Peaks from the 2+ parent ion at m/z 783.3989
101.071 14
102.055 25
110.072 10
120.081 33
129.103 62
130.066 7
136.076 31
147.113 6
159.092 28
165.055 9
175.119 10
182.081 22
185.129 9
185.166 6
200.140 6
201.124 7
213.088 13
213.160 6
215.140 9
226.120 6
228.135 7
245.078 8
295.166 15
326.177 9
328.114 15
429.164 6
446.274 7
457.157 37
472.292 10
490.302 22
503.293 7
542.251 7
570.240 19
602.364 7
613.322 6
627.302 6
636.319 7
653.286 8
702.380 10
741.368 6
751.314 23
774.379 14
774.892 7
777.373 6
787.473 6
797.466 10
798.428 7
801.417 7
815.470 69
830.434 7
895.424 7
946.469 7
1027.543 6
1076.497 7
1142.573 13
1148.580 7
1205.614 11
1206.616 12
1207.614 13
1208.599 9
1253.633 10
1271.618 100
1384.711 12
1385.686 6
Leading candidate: KFLTPDIPDDEIY
Probability: 0.90
Mods: none
Formula: C73H108N14O24
Precursor error: +11.0 ppm
Cleavages seen: 7 of 12
Stretches of unproven order: K1-T4, P5-D6, P8-D9
Fragment ions:
ion	m/z
imm(E)	102.055
imm(F)	120.081
imm(Y)	136.076
y1	182.081
internal-PD	213.088
internal-LT	215.140
internal-DE	245.078
y2	295.166
internal-PDD	328.114
internal-PDDE	457.157
b4-H2O	472.292
b4	490.302
internal-PDDEI	570.240
b11-H2O++	627.302
b11++	636.319
b6	702.380
y6	751.314
prec-H2O++	774.379
prec-NH3++	774.892
a7	787.473
b7-H2O	797.466
b7-NH3	798.428
b7	815.470
b9	1027.543
y9	1076.497
b10	1142.573
b11	1271.618
b12	1384.711

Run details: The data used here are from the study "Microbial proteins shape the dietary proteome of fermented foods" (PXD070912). Experimental condition: material: tempeh; extract: SDS lysate, S-Trap tryptic peptides. Protease for the digest: trypsin. MS2 spectra: HCD, acquired on Orbitrap Exploris 480.